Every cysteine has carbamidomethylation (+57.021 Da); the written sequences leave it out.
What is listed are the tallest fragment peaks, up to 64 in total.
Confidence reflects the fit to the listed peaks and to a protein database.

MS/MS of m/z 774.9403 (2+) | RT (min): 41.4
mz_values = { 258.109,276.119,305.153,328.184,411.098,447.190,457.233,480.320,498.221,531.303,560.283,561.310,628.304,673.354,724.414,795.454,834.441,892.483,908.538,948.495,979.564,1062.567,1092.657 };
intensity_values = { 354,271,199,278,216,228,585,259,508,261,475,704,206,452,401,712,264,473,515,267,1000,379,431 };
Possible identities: {"DVLEIALALEGLHR": "90%"}
Modifications: none | Chemical formula: C69H117N19O21 | Intensity explained: 42% | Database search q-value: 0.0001 | Order not shown by the fragments: D1-L3, L9-R14
Labelled peaks: {"y6": 724.414, "y7": 795.454, "y8": 908.538, "y9": 979.564, "y10": 1092.657, "b3": 328.184, "b4": 457.233}

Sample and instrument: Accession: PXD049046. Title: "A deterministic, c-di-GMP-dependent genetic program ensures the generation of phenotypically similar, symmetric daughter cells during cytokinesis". Species of origin: Myxococcus xanthus. Sample conditions: material: cells; treatment: biotin 100 µM and cephalexin 35 µg/ml; time: 4 h; medium: 1% CTT liquid medium; extract: streptavidin enrichment of biotinylated proteins, on-bead tryptic digest. enzyme=trypsin. Spectra were acquired by HCD fragmentation; the instrument was Orbitrap Exploris 480.